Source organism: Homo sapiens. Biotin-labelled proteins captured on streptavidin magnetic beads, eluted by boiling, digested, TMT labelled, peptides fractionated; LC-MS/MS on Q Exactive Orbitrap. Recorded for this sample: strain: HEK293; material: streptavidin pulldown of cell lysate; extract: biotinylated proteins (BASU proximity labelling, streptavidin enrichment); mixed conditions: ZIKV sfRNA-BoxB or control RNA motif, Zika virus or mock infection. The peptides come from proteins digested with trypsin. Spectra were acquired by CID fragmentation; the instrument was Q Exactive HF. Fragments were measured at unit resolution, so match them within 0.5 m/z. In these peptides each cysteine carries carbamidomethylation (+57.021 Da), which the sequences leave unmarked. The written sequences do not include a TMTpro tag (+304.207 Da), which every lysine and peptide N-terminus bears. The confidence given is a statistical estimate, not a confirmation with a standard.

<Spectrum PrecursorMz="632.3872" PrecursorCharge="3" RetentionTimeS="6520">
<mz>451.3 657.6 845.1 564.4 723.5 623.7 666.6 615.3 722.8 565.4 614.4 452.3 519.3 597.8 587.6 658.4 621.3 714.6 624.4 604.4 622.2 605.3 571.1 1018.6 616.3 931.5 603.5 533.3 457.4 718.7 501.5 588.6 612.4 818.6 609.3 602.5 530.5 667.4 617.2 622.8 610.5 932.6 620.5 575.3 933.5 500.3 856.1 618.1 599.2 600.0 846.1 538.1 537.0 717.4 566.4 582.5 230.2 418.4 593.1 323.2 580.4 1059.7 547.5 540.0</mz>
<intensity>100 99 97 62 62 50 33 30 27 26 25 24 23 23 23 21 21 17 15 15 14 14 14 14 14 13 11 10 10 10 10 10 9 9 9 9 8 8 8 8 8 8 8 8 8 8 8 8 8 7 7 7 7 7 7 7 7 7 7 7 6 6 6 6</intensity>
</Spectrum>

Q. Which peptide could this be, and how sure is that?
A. IADLTLQNSAIK (99%)

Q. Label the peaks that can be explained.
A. y1 451.3, b10-H2O++ 657.6, y2 564.4, b10++ 666.6, y2 13C 565.4, y1 13C 452.3, b8++ 587.6, b3 604.4, b6 931.5, b6-H2O++ 457.4, b5 818.6, b7++ or y7-H2O++ 530.5, b6 13C 932.6, b4 717.4, b1 418.4, b7 1059.7, y2-NH3 547.5

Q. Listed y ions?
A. y1 and y2.

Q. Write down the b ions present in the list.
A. b1, b3, b4, b5, b6, b7, b8 and b10.

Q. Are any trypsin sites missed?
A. No missed sites.